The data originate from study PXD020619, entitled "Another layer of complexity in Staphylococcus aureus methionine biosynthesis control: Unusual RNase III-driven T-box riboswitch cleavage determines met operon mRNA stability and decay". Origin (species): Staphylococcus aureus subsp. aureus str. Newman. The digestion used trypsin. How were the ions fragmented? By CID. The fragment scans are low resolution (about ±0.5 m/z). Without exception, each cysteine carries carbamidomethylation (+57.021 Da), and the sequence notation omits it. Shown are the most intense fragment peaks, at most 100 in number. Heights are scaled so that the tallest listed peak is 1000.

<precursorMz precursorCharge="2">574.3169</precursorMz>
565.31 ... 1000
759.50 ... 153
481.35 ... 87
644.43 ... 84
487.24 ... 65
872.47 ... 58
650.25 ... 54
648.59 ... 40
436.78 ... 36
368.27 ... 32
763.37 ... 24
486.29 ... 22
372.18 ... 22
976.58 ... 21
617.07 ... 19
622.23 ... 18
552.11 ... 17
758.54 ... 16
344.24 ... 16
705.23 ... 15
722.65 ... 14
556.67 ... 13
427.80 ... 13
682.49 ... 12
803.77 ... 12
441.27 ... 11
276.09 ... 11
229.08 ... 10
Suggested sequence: QFIDYLNVK(+8)
P(correct): 99%
PTMs: a heavy SILAC label on K9; Molecular formula: C48[13C]6H82N10[15N]2O15; Calculated mass: 1146.6165 Da; Error: +2.4 ppm; Intensity explained: 88%; Bonds covered: 5 of 8; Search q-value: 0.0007; From protein: Acid sugar phosphatase (nagD, Q99VE8); Measured neutral mass: 1146.619 Da
Fragment assignments:
y3: 368.27
y4: 481.35
y5: 644.43
y6: 759.50
y7: 872.47
y7^2: 436.78
b3-17: 372.18
b4-18: 486.29
b4-17: 487.24
b5-17: 650.25
b6-17: 763.37
b8-17: 976.58
prec-18^2: 565.31